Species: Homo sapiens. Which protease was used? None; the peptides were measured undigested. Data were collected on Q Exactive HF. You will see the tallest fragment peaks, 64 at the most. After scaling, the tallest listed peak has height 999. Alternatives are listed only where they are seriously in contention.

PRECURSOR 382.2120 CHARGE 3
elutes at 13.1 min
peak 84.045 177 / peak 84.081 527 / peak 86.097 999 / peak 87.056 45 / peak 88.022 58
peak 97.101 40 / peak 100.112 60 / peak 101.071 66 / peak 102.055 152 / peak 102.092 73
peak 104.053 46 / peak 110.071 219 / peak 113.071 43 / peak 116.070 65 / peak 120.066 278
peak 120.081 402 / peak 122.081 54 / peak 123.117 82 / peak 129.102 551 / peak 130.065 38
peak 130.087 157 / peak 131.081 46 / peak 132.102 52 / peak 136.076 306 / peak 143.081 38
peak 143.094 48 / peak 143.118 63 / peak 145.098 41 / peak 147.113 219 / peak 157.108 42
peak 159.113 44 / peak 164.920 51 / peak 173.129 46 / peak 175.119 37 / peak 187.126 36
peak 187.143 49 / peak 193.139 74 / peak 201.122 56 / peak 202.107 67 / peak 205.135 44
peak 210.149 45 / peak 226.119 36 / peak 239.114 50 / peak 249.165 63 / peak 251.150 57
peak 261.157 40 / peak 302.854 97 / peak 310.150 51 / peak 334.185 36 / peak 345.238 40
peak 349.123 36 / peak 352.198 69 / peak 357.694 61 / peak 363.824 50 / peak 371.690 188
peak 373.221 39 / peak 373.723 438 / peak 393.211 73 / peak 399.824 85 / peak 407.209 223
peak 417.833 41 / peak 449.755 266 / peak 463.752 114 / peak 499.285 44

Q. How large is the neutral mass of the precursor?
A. Multiplying (m/z − 1.00728) by 3 gives a neutral mass of 1143.614 Da.

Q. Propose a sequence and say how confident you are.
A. RRWNEALVT, high

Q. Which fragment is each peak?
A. 84.045 Imm-E-H2O, 86.097 Imm-L/I, 87.056 Imm-N, 102.055 y1-H2O, 120.066 y1, 157.108 b2++, 201.122 y2-H2O, 371.690 b5++, 407.209 b6++, 463.752 b7++, 499.285 b3

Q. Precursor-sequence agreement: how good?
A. m/z (calc) = 382.2122; error = -0.6 ppm.

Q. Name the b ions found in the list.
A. b2, b3, b5, b6 and b7.

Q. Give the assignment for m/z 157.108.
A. m/z 157.108 is b2++: the first 2 residues (RR), charge 2+.